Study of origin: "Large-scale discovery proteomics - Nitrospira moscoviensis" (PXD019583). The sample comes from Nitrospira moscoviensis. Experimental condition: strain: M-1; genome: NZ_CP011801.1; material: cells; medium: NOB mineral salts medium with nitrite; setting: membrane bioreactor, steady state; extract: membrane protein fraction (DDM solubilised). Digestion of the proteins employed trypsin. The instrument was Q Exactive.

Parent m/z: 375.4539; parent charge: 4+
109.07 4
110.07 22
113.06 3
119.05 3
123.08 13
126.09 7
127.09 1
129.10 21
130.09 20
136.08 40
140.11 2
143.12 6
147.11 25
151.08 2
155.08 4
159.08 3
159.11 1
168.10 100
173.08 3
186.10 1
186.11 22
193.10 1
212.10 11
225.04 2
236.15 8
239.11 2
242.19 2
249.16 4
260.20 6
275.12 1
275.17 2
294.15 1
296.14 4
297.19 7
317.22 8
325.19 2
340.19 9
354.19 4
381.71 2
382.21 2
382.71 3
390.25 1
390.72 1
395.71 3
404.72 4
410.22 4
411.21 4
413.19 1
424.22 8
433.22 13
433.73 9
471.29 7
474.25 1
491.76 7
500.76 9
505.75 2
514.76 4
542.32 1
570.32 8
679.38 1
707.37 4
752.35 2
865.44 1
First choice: LYRHHTGYPGGLK (0.99)
Formula: C69H103N21O17 | Mass error: +1.6 ppm | Bonds covered: 8 of 12 | Protein match: Large ribosomal subunit protein uL13 (rplM, A0A0K2GC42) | Position in protein: 73-85 | Neutral mass: 1497.786 Da | Residues the ladder does not order: L1-H4, P9-G10
Assignments:
ion	m/z
imm(H)	110.07
y1-H2O+	129.10
y1-NH3+	130.09
imm(Y)	136.08
y1+	147.11
y3++	159.11
int PGG	212.10
y5++	236.15
y2-H2O+	242.19
a2+	249.16
y2+	260.20
int HTG	296.14
y3+	317.22
int PGGL	325.19
b5++	354.19
b6-H2O++	395.71
b6++	404.72
b7-H2O++	424.22
y5+	471.29
b8-H2O++	505.75
b8++	514.76
a4+	542.32
b4+	570.32
a5+	679.38
b5+	707.37
b7+	865.44